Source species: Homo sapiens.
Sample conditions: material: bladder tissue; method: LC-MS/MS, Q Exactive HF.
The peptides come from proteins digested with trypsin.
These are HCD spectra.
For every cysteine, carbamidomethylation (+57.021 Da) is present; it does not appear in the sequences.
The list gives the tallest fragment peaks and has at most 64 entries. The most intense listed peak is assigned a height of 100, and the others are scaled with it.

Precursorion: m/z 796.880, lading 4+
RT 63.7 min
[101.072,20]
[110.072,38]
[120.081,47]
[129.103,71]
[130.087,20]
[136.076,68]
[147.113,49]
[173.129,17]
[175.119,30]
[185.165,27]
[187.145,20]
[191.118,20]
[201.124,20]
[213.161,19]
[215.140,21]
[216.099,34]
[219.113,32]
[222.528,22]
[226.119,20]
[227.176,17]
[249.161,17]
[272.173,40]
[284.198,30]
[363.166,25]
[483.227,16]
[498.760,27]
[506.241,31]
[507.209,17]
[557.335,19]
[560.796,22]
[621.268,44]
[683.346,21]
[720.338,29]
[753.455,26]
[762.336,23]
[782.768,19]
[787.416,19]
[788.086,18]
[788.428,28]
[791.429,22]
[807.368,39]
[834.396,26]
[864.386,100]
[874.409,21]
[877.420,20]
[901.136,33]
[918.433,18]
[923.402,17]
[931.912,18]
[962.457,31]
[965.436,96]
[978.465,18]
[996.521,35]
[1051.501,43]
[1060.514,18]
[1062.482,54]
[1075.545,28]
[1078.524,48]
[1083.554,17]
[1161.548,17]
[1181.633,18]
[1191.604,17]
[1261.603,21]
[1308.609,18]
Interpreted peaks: y1 +K 147.113, y4 +CQA 506.241, y5 +D 621.268, y6 +V 720.338, y7 +S 807.368, y8 +G 864.386, y9 +T 965.436, y9++ 483.227, y10 +L 1078.524, y11 +I 1191.604, b9 877.420, b10 +T 978.465, b13 +CVA 1308.609, y1-H2O 129.103, y1-NH3 130.087, y2-NH3 201.124, y10-H2O 1060.514, b19-H2O++ 931.912, imm(Q) 101.072, imm(H) 110.072
Interpretation: GTEGHQGPLTCVAANQDGSLILTGSVDCQAK (prob. 90%)
Modifications: only the fixed ones
Formula: C130H214N40O49S2
Calculated mass: 3183.4925 Da
Matched intensity: 39%
Cleavages seen: 12 of 30
Protein: Angio-associated migratory cell protein (AAMP, Q13685)
Neutral mass: 3183.491 Da